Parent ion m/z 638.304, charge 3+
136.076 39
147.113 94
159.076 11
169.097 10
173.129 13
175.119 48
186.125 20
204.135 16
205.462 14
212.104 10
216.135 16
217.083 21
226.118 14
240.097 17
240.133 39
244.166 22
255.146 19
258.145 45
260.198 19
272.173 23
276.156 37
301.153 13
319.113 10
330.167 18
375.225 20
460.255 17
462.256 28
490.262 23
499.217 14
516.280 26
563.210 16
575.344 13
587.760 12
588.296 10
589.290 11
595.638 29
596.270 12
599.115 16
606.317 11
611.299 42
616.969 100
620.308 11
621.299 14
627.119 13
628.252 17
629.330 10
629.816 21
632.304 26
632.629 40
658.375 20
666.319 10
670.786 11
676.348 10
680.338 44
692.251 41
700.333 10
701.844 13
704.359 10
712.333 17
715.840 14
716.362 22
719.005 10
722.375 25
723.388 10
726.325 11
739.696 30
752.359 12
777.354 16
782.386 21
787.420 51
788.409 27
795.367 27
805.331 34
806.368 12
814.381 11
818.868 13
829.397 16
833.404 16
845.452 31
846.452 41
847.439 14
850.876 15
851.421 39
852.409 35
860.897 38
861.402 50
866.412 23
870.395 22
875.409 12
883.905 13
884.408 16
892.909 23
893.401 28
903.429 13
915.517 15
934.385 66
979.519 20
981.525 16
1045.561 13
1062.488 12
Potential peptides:
1. KGDM[Oxidation]DELEKEM[Oxidation]LSVEK, near certain, 99%
Theoretical neutral mass: 1911.8805 Da
Matched intensity: 41%
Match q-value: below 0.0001
Source protein: Structural maintenance of chromosomes protein 1A (SMC1A, Q14683)
Residues: 330-345
Precursor neutral mass: 1911.890 Da
Residues whose order the peaks leave open: M4-D5
What each peak is: 147.113 (y(1)) | 169.097 (b(2)-NH3) | 186.125 (b(2)) | 258.145 (y(2)-H2O) | 276.156 (y(2)) | 301.153 (b(3)) | 375.225 (y(3)) | 462.256 (y(4)) | 490.262 (y(8)²⁺) | 499.217 (b(5)-CH4SO) | 563.210 (b(5)) | 575.344 (y(5)) | 587.760 (b(10)-NH3²⁺) | 596.270 (b(10)²⁺) | 616.969 (precursor-CH4SO³⁺) | 632.304 (precursor-H2O³⁺) | 632.629 (precursor-NH3³⁺) | 658.375 (y(6)-CH4SO) | 692.251 (b(6)) | 704.359 (y(6)-H2O) | 722.375 (y(6)) | 726.325 (b(12)²⁺) | 787.420 (y(7)-CH4SO) | 805.331 (b(7)) | 833.404 (y(7)-H2O) | 851.421 (y(7)) | 883.905 (b(15)²⁺) | 884.408 (b(15)²⁺ M+1) | 892.909 (y(15)²⁺) | 915.517 (y(8)-CH4SO) | 934.385 (b(8)) | 979.519 (y(8)) | 1062.488 (b(9))

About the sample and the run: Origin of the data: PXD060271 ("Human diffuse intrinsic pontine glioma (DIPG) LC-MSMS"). The sample was obtained from Homo sapiens. Proteins were digested with trypsin. The fragmentation method was HCD, and the measurements were made on Q Exactive HF.